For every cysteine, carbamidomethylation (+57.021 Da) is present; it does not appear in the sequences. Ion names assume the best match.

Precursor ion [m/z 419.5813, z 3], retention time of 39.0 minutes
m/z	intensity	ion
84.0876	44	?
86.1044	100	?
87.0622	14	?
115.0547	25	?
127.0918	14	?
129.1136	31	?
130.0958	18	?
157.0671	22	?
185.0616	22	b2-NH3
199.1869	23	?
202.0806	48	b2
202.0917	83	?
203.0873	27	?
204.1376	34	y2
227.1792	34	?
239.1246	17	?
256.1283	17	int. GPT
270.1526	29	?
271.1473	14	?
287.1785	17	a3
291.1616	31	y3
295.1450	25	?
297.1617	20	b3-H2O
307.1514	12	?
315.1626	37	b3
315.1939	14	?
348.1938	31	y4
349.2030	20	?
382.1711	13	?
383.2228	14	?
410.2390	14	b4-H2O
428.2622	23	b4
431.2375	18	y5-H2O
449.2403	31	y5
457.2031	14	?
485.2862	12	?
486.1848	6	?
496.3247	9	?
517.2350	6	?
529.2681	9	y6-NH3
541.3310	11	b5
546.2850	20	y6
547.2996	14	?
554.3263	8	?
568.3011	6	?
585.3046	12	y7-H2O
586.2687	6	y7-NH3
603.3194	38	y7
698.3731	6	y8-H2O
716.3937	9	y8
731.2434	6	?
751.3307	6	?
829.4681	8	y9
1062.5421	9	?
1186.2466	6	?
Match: SNILLIGPTGSGK [0.99]
Modifications: none
Chemical formula: C55H97N15O18
Calculated mass: 1255.7136 Da
Intensity explained: 40%
Cleavages seen: 10 of 12
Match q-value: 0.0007
Taxon: Helicobacter pylori
Precursor neutral mass: 1255.722 Da
Residues the ladder does not order: S1-N2, G12-K13

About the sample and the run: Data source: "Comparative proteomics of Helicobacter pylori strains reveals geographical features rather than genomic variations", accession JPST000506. Sample conditions: organism: Helicobacter pylori. Peptides were generated by digestion with trypsin.